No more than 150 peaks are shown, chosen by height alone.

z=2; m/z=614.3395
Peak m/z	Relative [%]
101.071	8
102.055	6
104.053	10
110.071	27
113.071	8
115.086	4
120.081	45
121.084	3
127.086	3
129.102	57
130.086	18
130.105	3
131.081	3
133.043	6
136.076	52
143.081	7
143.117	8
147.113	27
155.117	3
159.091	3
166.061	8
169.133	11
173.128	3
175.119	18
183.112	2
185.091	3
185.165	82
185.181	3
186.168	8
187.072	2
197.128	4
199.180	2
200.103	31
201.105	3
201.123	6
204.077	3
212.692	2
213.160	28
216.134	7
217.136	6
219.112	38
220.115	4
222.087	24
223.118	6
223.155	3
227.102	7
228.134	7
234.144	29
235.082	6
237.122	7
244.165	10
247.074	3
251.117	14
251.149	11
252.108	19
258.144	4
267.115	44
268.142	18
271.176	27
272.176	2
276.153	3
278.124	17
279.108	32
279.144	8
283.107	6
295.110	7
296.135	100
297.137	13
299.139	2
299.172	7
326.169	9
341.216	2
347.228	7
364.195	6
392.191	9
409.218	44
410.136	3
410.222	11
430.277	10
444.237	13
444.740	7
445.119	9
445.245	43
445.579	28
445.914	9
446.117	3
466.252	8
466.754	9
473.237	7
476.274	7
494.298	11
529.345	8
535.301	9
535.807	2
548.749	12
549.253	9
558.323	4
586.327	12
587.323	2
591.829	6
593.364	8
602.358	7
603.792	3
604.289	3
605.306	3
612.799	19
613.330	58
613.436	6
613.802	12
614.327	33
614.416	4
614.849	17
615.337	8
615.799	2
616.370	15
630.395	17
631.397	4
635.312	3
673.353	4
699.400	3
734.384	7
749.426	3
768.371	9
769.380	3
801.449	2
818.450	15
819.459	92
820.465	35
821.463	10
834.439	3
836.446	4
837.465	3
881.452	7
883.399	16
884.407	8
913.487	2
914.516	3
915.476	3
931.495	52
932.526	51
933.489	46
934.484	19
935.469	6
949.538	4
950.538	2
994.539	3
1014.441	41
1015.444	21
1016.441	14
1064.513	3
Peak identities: 147.113 -> y1+ +K, 234.144 -> y2+ +S, 347.228 -> y3+ +L, 494.298 -> y4+ +F, 593.364 -> y5+ +V, 819.459 -> y7+ +PE, 296.135 -> b2+ +TH(cam), 409.218 -> b3+ +L, 635.312 -> b5+ +PE, 734.384 -> b6+ +V, 881.452 -> b7+ +F, 994.539 -> b8+ +L, 129.102 -> y1-H2O+, 130.086 -> y1-NH3+, 216.134 -> y2-H2O+, 801.449 -> y7-H2O+, 278.124 -> b2-H2O+, 268.142 -> a2+, 326.169 -> int PEV, 473.237 -> int PEVF, 673.353 -> int PEVFLS, 102.055 -> Imm-E, 110.071 -> Imm-H, 120.081 -> Imm-F, 121.084 -> Imm-F M+1, 130.105 -> y1-H2O+ M+1, 297.137 -> b2+ M+1, 410.222 -> b3+ M+1, 820.465 -> y7+ M+1, 821.463 -> y7+ M+2
Top hit: TH(cam)LPEVFLSK
Match confidence: very low
Next best: (cam)-THLPEVFLSK [very low]
The site of the modification is ambiguous.

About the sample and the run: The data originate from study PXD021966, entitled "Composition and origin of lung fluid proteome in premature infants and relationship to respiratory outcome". The sample material stems from Homo sapiens. The sample: material: blood plasma; clinical group: intubated premature infant with lung injury. The enzyme used for digestion was trypsin. Fragment spectra were generated by HCD and measured on Q Exactive.